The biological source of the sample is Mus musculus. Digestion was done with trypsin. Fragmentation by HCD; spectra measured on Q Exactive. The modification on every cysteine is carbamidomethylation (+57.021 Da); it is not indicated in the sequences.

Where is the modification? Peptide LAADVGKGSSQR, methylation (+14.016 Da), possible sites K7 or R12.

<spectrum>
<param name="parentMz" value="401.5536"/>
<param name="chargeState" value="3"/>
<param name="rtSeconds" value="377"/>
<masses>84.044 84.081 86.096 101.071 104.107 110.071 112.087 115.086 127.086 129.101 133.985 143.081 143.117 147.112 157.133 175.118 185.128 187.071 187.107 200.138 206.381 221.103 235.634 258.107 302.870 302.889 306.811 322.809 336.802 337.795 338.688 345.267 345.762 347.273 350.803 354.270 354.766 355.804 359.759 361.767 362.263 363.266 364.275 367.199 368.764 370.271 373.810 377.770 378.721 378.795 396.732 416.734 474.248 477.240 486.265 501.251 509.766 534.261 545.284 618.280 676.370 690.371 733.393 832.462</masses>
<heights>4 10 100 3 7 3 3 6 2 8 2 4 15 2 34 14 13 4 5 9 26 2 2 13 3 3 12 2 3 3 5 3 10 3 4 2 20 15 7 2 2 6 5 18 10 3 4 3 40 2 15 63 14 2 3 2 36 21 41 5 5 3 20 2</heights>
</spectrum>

y1 at 175.118, y4 at 477.240 and y5 at 534.261 can be explained by K7 but not by R12. Site assignment: K7 (LAADVGK[+14.0157]GSSQR).

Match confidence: fairly confident, 90%
Fragment annotation:
* 86.096 = immonium L/I
* 416.734 = y8++
* 545.284 = y11++
* 509.766 = y10++
* 157.133 = a2
* 534.261 = y5
* 733.393 = y7
* 367.199 = y7++
* 175.118 = y1
* 474.248 = y9++
* 185.128 = b2
* 258.107 = internal AAD
* 200.138 = internal GK[+14.0157]
* 115.086 = internal AA-CO
* 676.370 = y6
* 338.688 = y6++
* 143.081 = internal AA
* 84.044 = immonium Q-NH3
* 187.071 = internal AD
* 101.071 = immonium Q
* 112.087 = immonium R-NH3
* 501.251 = y10-NH3++
* 832.462 = y8
* 477.240 = y4